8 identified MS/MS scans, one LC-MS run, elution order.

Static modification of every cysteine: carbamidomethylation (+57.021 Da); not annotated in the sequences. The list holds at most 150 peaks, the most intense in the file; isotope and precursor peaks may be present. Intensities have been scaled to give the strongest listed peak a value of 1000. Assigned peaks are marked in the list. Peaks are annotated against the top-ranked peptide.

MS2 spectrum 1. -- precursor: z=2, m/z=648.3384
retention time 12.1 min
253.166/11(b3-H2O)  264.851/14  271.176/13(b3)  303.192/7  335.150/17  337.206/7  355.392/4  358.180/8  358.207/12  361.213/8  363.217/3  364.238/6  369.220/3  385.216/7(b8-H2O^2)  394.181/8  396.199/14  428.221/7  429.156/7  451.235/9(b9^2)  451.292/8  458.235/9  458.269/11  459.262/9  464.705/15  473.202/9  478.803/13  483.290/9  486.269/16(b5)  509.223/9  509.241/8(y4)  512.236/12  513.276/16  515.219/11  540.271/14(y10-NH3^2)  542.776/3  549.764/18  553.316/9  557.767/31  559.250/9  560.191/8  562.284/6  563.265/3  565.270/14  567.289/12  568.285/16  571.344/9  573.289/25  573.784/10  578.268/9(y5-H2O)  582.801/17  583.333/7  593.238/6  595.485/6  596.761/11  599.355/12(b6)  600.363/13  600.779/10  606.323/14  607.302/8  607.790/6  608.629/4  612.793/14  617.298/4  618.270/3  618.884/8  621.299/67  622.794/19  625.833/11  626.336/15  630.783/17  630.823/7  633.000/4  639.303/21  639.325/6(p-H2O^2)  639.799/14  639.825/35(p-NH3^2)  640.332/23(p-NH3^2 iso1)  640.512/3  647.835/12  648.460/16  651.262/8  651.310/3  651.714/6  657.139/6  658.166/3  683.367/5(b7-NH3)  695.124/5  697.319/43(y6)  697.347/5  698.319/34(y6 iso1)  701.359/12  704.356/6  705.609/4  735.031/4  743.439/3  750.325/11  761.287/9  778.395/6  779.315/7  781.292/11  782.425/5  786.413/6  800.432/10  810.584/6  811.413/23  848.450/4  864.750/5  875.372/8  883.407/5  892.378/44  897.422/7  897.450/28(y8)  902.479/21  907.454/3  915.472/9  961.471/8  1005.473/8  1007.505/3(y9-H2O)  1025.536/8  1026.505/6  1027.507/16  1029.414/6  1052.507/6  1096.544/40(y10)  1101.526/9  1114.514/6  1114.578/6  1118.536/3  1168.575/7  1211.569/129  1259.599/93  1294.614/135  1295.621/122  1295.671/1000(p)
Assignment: KAAQSLTSNYGR (prob. 90%)
Calculated monoisotopic mass: 1294.6630 Da
Share of listed intensity explained: 45%
Bond coverage: 7 of 11
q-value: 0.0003
From protein: FliY, amino acid ABC transporter, periplasmic amino acid-binding protein (fliY, Q578H0)
Position in protein: 143-154
Neutral mass: 1294.662 Da
Stretches of unproven order: K1-A2, T7-S8, Y10-R12

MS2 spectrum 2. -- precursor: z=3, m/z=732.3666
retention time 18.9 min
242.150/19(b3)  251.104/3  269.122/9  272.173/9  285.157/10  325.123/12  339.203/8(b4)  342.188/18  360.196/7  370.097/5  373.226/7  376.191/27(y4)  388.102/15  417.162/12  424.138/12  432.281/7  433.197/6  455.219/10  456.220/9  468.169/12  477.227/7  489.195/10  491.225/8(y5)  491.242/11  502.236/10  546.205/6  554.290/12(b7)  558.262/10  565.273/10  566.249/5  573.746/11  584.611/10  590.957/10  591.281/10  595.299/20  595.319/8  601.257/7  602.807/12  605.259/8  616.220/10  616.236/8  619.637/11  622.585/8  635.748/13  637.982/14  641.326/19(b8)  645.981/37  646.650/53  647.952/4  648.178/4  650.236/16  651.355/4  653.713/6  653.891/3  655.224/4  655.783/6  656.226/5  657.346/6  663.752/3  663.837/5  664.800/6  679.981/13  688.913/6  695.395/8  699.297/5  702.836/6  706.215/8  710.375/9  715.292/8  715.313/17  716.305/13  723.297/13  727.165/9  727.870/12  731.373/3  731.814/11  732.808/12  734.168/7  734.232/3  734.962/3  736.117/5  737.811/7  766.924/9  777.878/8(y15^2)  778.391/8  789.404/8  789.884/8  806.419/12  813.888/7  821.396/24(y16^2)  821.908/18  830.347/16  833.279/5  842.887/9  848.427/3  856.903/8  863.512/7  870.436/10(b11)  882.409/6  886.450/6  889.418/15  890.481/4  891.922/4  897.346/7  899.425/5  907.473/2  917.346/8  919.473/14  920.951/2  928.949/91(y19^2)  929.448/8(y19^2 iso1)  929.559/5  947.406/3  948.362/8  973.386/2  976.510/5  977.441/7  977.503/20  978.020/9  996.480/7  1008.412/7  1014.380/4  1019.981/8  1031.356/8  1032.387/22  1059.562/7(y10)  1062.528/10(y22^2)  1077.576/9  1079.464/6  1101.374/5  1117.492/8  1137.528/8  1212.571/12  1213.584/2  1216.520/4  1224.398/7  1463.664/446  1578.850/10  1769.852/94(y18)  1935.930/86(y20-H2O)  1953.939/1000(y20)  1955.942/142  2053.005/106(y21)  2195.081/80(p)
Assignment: AAVPSGASTGAHEAVELRDGGSR (prob. 90%)
Calculated monoisotopic mass: 2194.0727 Da
Share of listed intensity explained: 49%
Bond coverage: 11 of 22
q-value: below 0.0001
From protein: Enolase (eno, Q57D07)
Position in protein: 35-57
Neutral mass: 2194.078 Da
Stretches of unproven order: G6-A7, T9-A11, H12-E13, A14-R18, G20-R23
Likely interfering peptide: HDYEAVDSDIATK (2+, m/z 732.33): y4 = 432.28, b5 = 616.24, y9 = 919.47, b9 = 1032.39

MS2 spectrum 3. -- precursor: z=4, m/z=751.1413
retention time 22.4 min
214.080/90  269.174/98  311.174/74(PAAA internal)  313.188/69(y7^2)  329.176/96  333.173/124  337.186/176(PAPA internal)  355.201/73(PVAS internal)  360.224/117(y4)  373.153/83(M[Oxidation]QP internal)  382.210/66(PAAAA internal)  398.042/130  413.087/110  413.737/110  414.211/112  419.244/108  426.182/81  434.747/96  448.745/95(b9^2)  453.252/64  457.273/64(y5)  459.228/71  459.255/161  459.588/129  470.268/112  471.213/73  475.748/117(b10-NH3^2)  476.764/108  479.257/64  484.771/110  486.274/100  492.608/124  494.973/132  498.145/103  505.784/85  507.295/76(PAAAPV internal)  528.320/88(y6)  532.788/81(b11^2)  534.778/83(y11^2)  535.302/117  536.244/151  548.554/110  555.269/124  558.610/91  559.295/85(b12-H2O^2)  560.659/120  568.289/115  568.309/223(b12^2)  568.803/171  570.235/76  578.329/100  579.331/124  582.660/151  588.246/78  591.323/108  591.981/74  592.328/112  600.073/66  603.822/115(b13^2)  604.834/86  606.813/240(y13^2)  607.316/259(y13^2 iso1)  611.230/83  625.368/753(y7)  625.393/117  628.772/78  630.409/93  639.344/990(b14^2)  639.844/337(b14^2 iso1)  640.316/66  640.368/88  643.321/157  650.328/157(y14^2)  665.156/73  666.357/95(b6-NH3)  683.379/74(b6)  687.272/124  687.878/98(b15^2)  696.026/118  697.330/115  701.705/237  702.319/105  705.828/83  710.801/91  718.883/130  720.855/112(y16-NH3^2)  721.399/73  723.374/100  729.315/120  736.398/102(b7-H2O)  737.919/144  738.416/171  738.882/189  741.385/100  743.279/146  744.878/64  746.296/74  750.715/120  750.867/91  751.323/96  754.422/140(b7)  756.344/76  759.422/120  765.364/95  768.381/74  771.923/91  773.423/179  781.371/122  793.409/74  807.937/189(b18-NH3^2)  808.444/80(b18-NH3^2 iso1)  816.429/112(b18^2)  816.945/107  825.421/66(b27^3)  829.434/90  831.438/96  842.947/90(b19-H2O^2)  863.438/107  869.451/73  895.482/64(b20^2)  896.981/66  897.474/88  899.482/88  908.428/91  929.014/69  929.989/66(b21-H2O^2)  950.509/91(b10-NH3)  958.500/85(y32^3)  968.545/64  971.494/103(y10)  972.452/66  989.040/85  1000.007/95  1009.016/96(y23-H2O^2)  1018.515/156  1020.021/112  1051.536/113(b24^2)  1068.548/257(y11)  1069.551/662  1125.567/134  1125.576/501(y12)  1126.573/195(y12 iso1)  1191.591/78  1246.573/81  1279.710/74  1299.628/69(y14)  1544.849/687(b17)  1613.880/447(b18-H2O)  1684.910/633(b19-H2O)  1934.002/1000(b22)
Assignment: KEEAKPAAAAPAAAPVASASSGPAM[Oxidation]QPAPAAAK (prob. 99%)
Calculated monoisotopic mass: 3000.5339 Da
Share of listed intensity explained: 47%
Bond coverage: 21 of 32
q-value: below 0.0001
From protein: Dihydrolipoyllysine-residue succinyltransferase component of 2-oxoglutarate dehydrogenase complex (sucB, Q57AX6)
Position in protein: 91-123
Neutral mass: 3000.536 Da
Stretches of unproven order: E2-P6, A10-P11, V16-A17, M25-Q26, A30-K33

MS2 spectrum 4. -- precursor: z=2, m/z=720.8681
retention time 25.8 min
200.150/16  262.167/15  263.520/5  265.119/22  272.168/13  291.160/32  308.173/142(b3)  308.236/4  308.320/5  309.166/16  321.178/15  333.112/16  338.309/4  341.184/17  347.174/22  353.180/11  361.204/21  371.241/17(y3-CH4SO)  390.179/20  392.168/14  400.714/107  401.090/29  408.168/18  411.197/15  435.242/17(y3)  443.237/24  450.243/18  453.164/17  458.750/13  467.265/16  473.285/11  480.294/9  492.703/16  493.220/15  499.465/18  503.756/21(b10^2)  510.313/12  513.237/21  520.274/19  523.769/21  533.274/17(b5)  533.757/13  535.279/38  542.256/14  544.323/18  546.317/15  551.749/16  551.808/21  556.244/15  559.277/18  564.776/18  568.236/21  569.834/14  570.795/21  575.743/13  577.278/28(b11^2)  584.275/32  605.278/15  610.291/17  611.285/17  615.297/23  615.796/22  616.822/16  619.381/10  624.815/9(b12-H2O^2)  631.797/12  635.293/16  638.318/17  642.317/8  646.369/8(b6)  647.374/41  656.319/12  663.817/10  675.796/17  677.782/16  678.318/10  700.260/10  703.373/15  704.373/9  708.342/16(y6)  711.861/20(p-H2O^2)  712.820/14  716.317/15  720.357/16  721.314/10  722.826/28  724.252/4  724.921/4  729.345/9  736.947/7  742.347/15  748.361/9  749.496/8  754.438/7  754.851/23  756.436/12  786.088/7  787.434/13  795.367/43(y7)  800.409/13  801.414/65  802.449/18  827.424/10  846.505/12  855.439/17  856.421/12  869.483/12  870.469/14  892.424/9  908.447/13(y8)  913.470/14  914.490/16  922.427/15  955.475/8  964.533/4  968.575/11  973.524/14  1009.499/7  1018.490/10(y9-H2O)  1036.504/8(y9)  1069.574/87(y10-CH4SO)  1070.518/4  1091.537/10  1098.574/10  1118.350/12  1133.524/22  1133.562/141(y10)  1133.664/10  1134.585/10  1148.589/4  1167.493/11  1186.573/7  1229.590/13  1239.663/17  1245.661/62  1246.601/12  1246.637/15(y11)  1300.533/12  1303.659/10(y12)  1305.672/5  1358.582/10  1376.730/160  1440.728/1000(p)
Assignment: HGIPQLSTGDM[Oxidation]LR (prob. 90%)
Calculated monoisotopic mass: 1439.7191 Da
Share of listed intensity explained: 43%
Bond coverage: 9 of 12
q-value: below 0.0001
From protein: Adenylate kinase (adk, Q57CS9)
Position in protein: 24-36
Neutral mass: 1439.722 Da
Stretches of unproven order: T8-D10, L12-R13

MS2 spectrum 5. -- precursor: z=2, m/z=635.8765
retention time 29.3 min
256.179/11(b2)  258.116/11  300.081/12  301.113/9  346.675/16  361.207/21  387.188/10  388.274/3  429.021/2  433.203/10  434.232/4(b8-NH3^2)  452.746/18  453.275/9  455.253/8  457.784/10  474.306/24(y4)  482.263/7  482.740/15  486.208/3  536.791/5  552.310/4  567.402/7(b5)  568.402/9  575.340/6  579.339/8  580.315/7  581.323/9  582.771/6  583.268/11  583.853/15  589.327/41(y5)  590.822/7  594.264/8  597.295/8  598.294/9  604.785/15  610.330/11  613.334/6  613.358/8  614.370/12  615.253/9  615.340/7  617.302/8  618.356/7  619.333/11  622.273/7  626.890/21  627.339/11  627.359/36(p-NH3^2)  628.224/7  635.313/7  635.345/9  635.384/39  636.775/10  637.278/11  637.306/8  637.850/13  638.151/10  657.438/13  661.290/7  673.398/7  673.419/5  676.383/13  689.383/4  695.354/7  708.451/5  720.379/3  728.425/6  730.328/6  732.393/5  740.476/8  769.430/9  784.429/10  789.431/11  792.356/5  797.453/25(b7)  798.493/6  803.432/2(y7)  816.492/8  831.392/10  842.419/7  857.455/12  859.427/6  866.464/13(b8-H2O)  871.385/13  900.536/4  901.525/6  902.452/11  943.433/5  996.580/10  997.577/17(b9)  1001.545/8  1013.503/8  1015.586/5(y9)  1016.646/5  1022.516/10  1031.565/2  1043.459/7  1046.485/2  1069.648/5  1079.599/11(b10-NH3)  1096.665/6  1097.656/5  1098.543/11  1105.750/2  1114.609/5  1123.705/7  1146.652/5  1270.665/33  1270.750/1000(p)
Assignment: RVVLVDDSIVR (prob. 90%)
Calculated monoisotopic mass: 1269.7405 Da
Share of listed intensity explained: 58%
Bond coverage: 6 of 10
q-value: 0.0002
From protein: Amidophosphoribosyltransferase (purF, Q57ES1)
Position in protein: 355-365
Neutral mass: 1269.738 Da
Stretches of unproven order: R1-V2, V3-L4, S8-I9, V10-R11

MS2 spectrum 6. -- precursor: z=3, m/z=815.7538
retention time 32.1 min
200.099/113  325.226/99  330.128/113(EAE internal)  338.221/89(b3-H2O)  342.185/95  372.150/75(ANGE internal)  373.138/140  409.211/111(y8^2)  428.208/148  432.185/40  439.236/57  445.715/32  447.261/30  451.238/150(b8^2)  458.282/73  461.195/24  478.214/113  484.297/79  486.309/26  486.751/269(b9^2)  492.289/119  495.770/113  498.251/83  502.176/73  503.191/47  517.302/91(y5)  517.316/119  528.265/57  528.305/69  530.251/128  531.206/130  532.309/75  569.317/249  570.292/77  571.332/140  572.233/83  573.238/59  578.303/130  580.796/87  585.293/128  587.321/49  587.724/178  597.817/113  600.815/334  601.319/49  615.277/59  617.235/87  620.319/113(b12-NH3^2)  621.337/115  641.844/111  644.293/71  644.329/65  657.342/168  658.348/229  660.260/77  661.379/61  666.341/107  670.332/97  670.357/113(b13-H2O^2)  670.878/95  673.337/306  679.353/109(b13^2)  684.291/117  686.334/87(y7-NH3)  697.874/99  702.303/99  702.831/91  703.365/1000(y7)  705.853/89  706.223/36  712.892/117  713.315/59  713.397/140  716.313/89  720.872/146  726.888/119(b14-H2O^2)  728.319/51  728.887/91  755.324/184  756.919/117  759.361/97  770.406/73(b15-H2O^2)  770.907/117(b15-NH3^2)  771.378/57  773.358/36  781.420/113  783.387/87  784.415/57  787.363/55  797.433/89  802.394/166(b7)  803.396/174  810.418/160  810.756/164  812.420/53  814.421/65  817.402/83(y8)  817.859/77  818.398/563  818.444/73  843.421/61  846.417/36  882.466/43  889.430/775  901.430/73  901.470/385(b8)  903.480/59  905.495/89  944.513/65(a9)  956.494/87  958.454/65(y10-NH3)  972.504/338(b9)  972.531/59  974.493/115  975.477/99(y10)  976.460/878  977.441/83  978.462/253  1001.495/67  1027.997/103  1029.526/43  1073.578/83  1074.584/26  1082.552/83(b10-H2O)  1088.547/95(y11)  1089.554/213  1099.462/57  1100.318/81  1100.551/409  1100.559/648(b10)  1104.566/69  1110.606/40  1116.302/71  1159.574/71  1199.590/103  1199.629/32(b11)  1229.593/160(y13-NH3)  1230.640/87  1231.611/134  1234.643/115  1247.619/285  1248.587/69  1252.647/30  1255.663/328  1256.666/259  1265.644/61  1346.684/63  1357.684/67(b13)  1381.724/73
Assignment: KINTSEEVAQVGTISANGEAEIGK (prob. 90%)
Calculated monoisotopic mass: 2444.2395 Da
Share of listed intensity explained: 25%
Bond coverage: 10 of 23
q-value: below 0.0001
From protein: Chaperonin GroEL (groEL, P0CB35)
Position in protein: 137-160
Neutral mass: 2444.240 Da
Stretches of unproven order: K1-E7, G12-T13, S15-A16, G18-E19, A20-K24

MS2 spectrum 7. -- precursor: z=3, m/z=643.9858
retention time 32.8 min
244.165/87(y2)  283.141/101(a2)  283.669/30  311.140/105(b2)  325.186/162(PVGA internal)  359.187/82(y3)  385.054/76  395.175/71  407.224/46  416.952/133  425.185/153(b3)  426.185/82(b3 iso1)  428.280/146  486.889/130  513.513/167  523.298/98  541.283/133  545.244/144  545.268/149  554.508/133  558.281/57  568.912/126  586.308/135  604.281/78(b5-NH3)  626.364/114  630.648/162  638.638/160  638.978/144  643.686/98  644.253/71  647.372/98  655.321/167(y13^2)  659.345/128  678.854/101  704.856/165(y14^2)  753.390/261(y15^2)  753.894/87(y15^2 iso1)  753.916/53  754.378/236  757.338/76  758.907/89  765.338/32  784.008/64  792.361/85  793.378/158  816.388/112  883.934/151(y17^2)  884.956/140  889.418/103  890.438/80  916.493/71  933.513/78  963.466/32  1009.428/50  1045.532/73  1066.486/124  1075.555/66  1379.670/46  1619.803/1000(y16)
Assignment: YFNPVGAHESGLIGEDPK (prob. 90%)
Calculated monoisotopic mass: 1928.9268 Da
Share of listed intensity explained: 37%
Bond coverage: 7 of 17
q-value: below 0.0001
From protein: UDP-glucose 4-epimerase (galE-1, F8WJQ7)
Position in protein: 176-193
Neutral mass: 1928.936 Da
Stretches of unproven order: G6-E15, P17-K18

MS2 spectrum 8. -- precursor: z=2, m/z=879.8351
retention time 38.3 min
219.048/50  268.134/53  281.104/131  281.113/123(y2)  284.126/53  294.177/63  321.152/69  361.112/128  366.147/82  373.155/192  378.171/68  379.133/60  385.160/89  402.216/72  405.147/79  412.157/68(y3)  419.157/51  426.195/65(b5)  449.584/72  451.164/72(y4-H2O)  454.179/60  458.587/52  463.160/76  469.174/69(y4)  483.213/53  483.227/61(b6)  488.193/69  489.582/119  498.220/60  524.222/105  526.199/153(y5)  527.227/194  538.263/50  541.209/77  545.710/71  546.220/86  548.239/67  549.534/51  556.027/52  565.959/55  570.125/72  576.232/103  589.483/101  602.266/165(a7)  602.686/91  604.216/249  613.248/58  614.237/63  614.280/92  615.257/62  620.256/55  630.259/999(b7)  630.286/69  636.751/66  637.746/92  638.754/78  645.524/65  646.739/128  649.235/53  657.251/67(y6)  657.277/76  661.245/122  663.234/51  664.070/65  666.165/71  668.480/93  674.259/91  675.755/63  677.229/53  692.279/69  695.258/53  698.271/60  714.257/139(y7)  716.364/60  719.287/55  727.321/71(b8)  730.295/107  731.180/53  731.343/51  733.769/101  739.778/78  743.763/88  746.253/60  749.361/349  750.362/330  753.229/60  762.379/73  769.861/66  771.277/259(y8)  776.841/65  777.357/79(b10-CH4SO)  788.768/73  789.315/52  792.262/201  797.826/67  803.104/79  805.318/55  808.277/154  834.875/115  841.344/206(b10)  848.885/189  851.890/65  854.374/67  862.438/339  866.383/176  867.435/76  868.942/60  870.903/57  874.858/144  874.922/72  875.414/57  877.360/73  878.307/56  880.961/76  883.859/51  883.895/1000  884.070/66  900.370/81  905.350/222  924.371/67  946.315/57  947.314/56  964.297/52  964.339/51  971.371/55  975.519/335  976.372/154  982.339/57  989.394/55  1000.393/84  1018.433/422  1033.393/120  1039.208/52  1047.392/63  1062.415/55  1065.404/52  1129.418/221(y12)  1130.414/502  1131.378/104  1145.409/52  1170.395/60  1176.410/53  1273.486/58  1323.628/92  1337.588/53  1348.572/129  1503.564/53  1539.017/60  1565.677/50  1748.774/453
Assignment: DAAPAGM[Oxidation]PGGM[Oxidation]GGMGGMDF (prob. 98%)
Calculated monoisotopic mass: 1757.6517 Da
Share of listed intensity explained: 17%
Bond coverage: 12 of 18
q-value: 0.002
From protein: Chaperonin GroEL (groEL, P0CB35)
Position in protein: 528-546
Neutral mass: 1757.656 Da
Stretches of unproven order: D1-A5, D18-F19

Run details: The sample was prepared from Brucella abortus. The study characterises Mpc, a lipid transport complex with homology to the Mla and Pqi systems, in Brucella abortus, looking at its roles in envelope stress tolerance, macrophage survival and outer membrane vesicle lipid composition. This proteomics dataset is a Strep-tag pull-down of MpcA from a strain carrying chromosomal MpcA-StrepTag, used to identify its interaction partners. The sample: material: cell lysate; extract: Strep-tag affinity pull-down of MpcA (MagStrep XT beads). The proteins underwent trypsin digestion. The experiment used timsTOF Pro as its mass spectrometer.